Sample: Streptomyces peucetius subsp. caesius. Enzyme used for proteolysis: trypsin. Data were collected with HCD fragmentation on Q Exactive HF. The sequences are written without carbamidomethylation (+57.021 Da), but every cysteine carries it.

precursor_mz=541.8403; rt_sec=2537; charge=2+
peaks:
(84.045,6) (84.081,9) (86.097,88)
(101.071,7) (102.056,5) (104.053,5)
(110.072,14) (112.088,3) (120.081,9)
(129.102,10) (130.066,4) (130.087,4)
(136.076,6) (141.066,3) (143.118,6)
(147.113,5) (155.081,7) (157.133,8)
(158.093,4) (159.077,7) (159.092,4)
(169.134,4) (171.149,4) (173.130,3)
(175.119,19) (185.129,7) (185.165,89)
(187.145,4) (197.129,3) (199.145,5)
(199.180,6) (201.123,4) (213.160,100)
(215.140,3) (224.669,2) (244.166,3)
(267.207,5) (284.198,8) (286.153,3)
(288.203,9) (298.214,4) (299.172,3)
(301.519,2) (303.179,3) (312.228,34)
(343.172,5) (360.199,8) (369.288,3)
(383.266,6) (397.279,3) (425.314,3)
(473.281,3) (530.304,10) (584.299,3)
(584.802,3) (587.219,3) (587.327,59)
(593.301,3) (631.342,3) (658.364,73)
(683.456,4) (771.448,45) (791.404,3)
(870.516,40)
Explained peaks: y1 +R (175.12), y3 +GA (303.18), y4 +G (360.20), y5 +I (473.28), y6 +G (530.30), y7 +G (587.33), y8 +A (658.36), y9 +L (771.45), y10 +V (870.52), b2 +IV (213.16), b3 +V (312.23), b4 +L (425.31), y1-NH3 (158.09), y3-NH3 (286.15), y4-NH3 (343.17), a2 (185.17), LA-CO internal (157.13), VV-CO internal (171.15), LA internal (185.13), VV internal (199.15), VLA internal (284.20), LAGG internal (299.17), VVLA internal (383.27), L/I immonium (86.10), R-NH3 immonium (112.09)
Best hit: IVVLAGGIGGAR
Posterior probability: 99%
Mods: none; Elemental formula: C48H87N15O13; Calculated mass: 1081.6608 Da; Explained intensity: 77%; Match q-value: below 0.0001; Organism: Streptomyces peucetius; Measured neutral mass: 1081.666 Da; Stretches of unproven order: I1-V2, G10-A11